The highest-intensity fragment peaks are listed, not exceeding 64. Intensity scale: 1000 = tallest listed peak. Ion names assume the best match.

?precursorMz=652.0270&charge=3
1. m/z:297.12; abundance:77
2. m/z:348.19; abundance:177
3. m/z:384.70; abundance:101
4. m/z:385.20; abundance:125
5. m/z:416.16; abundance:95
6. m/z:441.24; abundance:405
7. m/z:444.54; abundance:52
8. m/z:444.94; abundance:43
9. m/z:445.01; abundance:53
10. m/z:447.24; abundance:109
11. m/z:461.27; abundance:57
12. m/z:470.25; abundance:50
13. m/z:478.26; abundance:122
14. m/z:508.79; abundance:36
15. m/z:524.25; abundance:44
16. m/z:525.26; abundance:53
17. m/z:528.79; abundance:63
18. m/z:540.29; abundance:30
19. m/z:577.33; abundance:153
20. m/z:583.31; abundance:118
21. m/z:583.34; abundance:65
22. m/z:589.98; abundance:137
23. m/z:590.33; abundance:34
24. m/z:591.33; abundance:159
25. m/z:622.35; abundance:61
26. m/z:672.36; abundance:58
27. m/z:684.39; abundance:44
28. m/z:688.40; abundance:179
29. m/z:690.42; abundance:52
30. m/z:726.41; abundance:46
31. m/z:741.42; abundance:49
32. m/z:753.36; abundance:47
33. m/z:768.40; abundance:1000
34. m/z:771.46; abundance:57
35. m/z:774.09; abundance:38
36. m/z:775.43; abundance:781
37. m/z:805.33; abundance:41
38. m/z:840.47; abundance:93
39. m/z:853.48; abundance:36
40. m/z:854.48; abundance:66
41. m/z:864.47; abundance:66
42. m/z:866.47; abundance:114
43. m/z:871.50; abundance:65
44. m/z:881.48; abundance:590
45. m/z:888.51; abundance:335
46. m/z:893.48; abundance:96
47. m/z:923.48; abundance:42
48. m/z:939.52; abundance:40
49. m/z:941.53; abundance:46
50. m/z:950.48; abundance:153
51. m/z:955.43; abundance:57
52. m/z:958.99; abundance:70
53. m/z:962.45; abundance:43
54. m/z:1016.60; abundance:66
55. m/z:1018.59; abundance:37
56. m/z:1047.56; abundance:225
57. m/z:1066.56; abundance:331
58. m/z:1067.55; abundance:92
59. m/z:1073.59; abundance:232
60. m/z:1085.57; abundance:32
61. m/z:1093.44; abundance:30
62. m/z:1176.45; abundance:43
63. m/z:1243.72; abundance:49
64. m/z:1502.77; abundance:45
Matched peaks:
- 348.19: y3 +NSK
- 461.27: y4 +L
- 688.40: y6 +NL
- 775.43: y7 +S
- 888.51: y8 +L
- 508.79: y9++ +Q
- 1073.59: y10 +G
- 1243.72: y12 +GL
- 622.35: y12++
- 583.31: b5
- 768.40: b7 +QG
- 384.70: b7++
- 881.48: b8 +L
- 441.24: b8++
- 1066.56: b10 +GQ
- 590.33: b11++ +L
- 871.50: y8-NH3
- 528.79: y10-NH3++
- 864.47: b8-NH3
First choice: RPTVEQGLGQLSNLLNSK
Estimated probability: 99%
Monoisotopic mass: 1953.0643 Da | Explained intensity: 59% | Bonds covered: 10 of 17 | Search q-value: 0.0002 | Protein match: Plexin-B1 (PLXNB1, O43157) | Species: Homo sapiens | Order not fixed by the main ion series: R1-E5, N13-L14, N16-K18

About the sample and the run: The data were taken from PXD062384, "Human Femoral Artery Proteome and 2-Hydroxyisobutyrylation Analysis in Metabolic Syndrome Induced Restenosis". The biological source of the sample is Homo sapiens. Protease used: trypsin. The mass spectrometer was timsTOF Pro. Multiply charged fragments may be listed at their singly charged m/z, since the data were charge-deconvoluted.